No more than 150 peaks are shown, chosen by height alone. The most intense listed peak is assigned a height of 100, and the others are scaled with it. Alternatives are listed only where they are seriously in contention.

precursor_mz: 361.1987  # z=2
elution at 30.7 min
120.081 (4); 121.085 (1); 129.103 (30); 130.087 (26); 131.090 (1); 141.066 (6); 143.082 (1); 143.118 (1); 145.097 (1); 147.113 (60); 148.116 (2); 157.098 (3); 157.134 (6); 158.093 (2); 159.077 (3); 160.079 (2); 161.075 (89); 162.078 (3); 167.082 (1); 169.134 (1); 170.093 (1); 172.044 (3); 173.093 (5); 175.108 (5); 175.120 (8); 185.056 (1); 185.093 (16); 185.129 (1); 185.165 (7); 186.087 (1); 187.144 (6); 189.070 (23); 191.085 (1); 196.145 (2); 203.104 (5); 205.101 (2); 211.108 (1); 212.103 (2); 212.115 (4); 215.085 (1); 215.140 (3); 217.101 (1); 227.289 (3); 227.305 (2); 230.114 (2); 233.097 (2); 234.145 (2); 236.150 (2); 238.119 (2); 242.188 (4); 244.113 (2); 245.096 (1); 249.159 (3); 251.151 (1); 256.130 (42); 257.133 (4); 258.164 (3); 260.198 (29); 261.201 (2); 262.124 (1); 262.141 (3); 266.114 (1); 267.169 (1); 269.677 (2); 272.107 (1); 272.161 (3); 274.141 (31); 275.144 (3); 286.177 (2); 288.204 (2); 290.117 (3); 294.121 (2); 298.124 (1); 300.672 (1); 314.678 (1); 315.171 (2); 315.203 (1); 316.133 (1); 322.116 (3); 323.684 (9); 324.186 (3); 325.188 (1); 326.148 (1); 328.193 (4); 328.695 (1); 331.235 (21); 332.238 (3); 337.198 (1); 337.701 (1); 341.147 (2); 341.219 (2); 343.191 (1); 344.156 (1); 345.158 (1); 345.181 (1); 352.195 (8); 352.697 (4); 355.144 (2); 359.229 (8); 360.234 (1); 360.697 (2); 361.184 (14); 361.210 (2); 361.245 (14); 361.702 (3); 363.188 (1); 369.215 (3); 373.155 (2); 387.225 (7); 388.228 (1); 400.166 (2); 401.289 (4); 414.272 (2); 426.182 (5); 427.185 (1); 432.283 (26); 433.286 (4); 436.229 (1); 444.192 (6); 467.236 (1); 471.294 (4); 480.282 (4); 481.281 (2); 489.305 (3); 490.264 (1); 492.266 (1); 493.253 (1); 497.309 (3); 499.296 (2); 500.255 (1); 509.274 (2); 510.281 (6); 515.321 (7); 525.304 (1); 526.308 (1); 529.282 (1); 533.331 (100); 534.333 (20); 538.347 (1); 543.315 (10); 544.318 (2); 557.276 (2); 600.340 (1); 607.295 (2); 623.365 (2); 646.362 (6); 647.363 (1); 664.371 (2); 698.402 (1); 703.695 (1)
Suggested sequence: GMTTAIK (confidence 99%)
Mods: none
Molecular formula: C30H56N8O10S
Order taken from the database: none
Matched peaks: 129.103: y1-H2O; 130.087: y1-NH3; 131.090: y1-NH3 M+1; 145.097: int TA-CO; 147.113: y1; 148.116: y1 M+1; 157.134: int AI-CO; 161.075: a2; 162.078: a2 M+1; 173.093: int TA; 175.108: int TT-CO; 185.093: int TT-H2O; 185.129: int AI; 189.070: b2; 203.104: int TT; 205.101: int MT-CO; 215.085: int MT-H2O; 233.097: int MT; 242.188: y2-H2O; 256.130: int TTA-H2O; 257.133: int TTA-H2O M+1; 258.164: y5-H2O^2; 260.198: y2; 261.201: y2 M+1; 262.124: a3; 267.169: y5^2; 272.107: b3-H2O; 274.141: int TTA; 275.144: int TTA M+1; 286.177: int TAI; 290.117: b3; 323.684: y6-H2O^2; 324.186: y6-H2O^2 M+1; 331.235: y3; 332.238: y3 M+1; 352.195: p-H2O^2; 352.697: p-H2O^2 M+1; 373.155: b4-H2O; 387.225: int TTAI; 388.228: int TTAI M+1; 414.272: y4-H2O; 432.283: y4; 433.286: y4 M+1; 444.192: b5-H2O; 515.321: y5-H2O; 533.331: y5; 534.333: y5 M+1; 557.276: b6-H2O; 646.362: y6-H2O; 647.363: y6-H2O M+1; 664.371: y6

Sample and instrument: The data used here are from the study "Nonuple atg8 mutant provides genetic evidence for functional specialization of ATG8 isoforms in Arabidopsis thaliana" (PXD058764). Biological source: Arabidopsis thaliana. Sample details: strain: Col-0; material: seedlings, 7-day-old; extract: streptavidin pull-down of biotinylated proteins, on-bead trypsin digest. Protease used: trypsin. Instrument used: Orbitrap Exploris 480. Fragmentation used: HCD.